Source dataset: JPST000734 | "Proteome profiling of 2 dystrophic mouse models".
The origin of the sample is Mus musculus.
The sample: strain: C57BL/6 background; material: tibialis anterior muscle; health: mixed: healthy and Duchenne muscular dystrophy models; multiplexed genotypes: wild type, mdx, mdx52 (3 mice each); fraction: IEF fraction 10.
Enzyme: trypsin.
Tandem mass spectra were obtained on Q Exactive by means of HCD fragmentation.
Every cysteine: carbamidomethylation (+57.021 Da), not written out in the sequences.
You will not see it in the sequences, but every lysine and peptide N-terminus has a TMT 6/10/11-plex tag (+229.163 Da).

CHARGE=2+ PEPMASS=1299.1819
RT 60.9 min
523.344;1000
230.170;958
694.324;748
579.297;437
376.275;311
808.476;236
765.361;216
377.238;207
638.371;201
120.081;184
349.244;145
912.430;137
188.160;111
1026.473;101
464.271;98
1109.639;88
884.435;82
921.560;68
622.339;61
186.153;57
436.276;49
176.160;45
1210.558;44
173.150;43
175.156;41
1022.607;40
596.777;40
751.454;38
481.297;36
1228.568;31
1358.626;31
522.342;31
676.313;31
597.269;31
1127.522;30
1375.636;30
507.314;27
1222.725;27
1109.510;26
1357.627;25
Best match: FSDDAFNTTFISTIGIDFK
Confidence in the match: 0.99
Lower-ranked matches: none in contention
Mods: only the fixed ones
Elemental formula: C115[13C]8H183N23[15N]2O36
Calculated mass: 2596.3467 Da
Share of listed intensity explained: 91%
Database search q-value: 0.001
Protein match: Ras-related protein Rab-10 (Rab10, P61027)
Position in protein: 29-47
Taxon: Mus musculus
Labelled peaks:
120.081  imm F
230.170  whole tag
349.244  a1
376.275  y1
377.238  b1
436.276  a2
464.271  b2
523.344  y2
579.297  b3
638.371  y3
676.313  b4-H2O
694.324  b4
751.454  y4
765.361  b5
808.476  y5
884.435  a6
912.430  b6
921.560  y6
1022.607  y7
1026.473  b7
1109.510  b8-H2O
1109.639  y8
1127.522  b8
1210.558  b9-H2O
1222.725  y9
1228.568  b9
1357.627  b10-H2O
1358.626  b10-H2O iso1
1375.636  b10